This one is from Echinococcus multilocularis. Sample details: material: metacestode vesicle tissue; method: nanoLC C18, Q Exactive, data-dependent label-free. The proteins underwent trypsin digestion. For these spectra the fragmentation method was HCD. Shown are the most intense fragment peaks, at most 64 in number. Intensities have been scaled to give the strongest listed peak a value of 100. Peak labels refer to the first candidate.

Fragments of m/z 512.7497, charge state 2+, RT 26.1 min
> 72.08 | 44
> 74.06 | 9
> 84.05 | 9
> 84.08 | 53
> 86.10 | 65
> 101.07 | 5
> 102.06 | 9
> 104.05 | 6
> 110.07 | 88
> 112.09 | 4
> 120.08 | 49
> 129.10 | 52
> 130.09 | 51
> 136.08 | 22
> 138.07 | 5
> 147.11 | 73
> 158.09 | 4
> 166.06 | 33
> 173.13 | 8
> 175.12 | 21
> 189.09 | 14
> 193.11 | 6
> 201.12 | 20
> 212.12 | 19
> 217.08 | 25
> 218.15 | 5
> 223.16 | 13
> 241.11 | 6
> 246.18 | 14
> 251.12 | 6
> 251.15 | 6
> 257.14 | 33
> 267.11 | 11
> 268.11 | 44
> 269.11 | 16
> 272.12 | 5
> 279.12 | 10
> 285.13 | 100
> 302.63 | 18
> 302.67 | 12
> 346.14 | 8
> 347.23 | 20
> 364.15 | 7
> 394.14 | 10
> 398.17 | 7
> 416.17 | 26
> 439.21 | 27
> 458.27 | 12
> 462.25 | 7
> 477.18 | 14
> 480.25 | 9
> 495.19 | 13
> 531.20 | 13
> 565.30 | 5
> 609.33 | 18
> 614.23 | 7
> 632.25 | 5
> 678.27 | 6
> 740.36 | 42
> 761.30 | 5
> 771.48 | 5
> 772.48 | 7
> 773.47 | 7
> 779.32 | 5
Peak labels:
  147.11 y1
  246.18 y2
  347.23 y3
  462.25 y4
  609.33 y5
  740.36 y6
  439.21 y7(2+)
  285.13 b2
  416.17 b3
  678.27 b5
  779.32 b6
  129.10 y1-H2O
  130.09 y1-NH3
  398.17 b3-H2O
  761.30 b6-H2O
  257.14 a2
  173.13 int(TV-CO)
  189.09 int(DT-CO)
  201.12 int(TV)
  217.08 int(DT)
  241.11 int(HM-CO)
  251.12 int(MF-CO)
  269.11 int(HM)
  279.12 int(MF)
  346.14 int(FDT-H2O)
  364.15 int(FDT)
  394.14 int(MFD)
  495.19 int(MFDT)
  531.20 int(HMFD)
  72.08 imm. V
  74.06 imm. T
  84.08 imm. K-NH3
  104.05 imm. M
  110.07 imm. H
  120.08 imm. F
Match: FHMFDTVK
Match probability: 99%
Other contenders: none found
PTMs: none; Calculated monoisotopic mass: 1023.4848 Da; Matched intensity: 70%; Bond coverage: 7 of 7; Precursor neutral mass: 1023.485 Da; Residues the ladder does not order: none